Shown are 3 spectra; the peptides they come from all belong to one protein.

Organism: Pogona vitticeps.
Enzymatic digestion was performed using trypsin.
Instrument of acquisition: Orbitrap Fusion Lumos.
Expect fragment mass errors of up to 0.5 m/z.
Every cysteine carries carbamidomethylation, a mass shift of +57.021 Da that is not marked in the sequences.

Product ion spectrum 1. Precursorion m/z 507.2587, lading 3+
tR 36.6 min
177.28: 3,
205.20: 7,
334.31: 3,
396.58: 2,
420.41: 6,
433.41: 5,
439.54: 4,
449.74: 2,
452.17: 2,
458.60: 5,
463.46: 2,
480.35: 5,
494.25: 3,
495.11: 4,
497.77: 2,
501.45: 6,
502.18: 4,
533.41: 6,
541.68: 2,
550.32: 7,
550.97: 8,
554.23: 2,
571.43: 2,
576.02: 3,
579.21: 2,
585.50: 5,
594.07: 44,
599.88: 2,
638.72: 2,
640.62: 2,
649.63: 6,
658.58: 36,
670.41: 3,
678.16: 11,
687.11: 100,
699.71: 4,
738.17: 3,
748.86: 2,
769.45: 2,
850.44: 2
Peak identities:
* 420.41 = y4
* 533.41 = y5
* 670.41 = y6
* 769.45 = y7
* 594.07 = y11++
* 658.58 = y12++
* 687.11 = y13++
* 205.20 = b2
* 334.31 = b3
* 850.44 = b8
* 494.25 = b9++
* 550.97 = b10++
* 678.16 = y13-H2O++
* 177.28 = a2
Interpretation: FGESSSRVHLSSAR, confident

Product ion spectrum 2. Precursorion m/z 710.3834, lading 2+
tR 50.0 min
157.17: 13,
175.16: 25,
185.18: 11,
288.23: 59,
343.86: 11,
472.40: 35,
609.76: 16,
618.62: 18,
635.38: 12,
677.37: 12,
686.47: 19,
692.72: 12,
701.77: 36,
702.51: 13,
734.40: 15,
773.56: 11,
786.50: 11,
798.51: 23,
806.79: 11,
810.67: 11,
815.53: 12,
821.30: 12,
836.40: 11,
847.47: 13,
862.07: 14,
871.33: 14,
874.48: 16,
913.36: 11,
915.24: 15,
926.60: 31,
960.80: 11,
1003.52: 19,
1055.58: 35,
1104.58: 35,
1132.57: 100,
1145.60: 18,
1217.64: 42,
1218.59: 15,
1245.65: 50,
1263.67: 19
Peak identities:
* 175.16 = y1
* 288.23 = y2
* 686.47 = y5
* 343.86 = y5++
* 815.53 = y6
* 472.40 = y7++
* 618.62 = y9++
* 185.18 = b2
* 734.40 = b6
* 847.47 = b7
* 1003.52 = b8
* 1132.57 = b9
* 1245.65 = b10
* 798.51 = y6-NH3
* 1055.58 = y8-NH3
* 1104.58 = a9
* 157.17 = a2 or y1-H2O
* 1217.64 = a10 or y9-H2O
* 701.77 = precursor-H2O++
Interpretation: ALYEQEIRELR, confident

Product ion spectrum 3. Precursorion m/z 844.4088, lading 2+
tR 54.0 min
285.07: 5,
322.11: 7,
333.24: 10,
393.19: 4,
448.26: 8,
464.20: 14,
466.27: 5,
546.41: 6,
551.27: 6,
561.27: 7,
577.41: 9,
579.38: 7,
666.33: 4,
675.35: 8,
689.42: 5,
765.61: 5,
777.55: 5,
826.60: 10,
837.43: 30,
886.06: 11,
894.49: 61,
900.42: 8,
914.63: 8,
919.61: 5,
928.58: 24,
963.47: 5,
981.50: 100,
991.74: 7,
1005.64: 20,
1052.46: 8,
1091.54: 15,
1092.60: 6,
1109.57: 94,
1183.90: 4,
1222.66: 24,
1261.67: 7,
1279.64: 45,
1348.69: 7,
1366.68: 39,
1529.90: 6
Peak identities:
* 333.24 = y3
* 464.20 = y4
* 577.41 = y5
* 837.43 = y7
* 894.49 = y8
* 981.50 = y9
* 1109.57 = y10
* 1222.66 = y11
* 1279.64 = y12
* 1366.68 = y13
* 1529.90 = y14
* 765.61 = y14++
* 322.11 = b3
* 466.27 = b5
* 579.38 = b6
* 963.47 = y9-H2O
* 1091.54 = y10-H2O
* 546.41 = y10-H2O++
* 1261.67 = y12-H2O
* 1348.69 = y13-H2O
* 448.26 = b5-H2O
* 561.27 = b6-H2O
* 689.42 = b7-H2O
* 551.27 = a6
Interpretation: SAYSGLQSGPYLMSAR, confident

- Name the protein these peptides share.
  Neurofilament light polypeptide (NEFL, A0ABM5EP57).

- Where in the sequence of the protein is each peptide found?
  FGESSSRVHLSSAR (17-30), ALYEQEIRELR (146-156), SAYSGLQSGPYLMSAR (432-447).

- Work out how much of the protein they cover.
  Sequence coverage is 7% (41 of 588 residues).